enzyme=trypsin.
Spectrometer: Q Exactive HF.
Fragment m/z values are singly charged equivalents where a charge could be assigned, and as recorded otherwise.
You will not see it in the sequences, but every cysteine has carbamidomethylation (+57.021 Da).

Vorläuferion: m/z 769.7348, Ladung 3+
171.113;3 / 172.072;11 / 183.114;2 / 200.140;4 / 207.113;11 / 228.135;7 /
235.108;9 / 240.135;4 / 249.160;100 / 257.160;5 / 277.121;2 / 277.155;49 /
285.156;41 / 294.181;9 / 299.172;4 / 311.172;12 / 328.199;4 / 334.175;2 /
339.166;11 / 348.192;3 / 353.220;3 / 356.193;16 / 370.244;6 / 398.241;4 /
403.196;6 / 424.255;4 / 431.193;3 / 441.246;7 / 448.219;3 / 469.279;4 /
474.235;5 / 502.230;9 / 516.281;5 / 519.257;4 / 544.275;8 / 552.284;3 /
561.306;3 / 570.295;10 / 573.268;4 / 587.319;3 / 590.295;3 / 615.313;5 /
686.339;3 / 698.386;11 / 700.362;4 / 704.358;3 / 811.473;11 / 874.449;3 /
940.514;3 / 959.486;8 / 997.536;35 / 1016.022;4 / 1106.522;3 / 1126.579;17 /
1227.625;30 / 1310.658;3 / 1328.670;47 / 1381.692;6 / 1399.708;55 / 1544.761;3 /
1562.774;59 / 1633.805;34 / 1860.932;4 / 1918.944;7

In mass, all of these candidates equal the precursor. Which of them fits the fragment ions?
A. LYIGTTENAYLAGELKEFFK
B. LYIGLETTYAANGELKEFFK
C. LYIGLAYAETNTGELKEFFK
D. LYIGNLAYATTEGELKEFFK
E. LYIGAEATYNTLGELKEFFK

The answer is D, LYIGNLAYATTEGELKEFFK. Matched b and y ions by option: 12 for A, 12 for B, 12 for C, 20 for D and 12 for E.

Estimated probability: 99%
Peak annotations: 294.181 = y2 +FK, 441.246 = y3 +F, 570.295 = y4 +E, 698.386 = y5 +K, 811.473 = y6 +L, 940.514 = y7 +E, 997.536 = y8 +G, 1126.579 = y9 +E, 1227.625 = y10 +T, 1328.670 = y11 +T, 1399.708 = y12 +A, 700.362 = y12(2+), 1562.774 = y13 +Y, 1633.805 = y14 +A, 1860.932 = y16 +NL, 959.486 = y17(2+) +G, 1016.022 = y18(2+) +I, 277.155 = b2 +LY, 561.306 = b5 +IGN, 1310.658 = b12, 552.284 = y4-18, 1381.692 = y12-18, 1544.761 = y13-18, 544.275 = b5-17, 249.160 = a2, 171.113 = internal IG, 172.072 = internal GN, 200.140 = internal NL-28, 207.113 = internal AY-28, 228.135 = internal NL, 235.108 = internal AY, 277.121 = internal EF, 285.156 = internal IGN, 299.172 = internal NLA, 334.175 = internal YIG, 348.192 = internal LAY, 356.193 = internal GNLA, 398.241 = internal IGNL, 448.219 = internal YIGN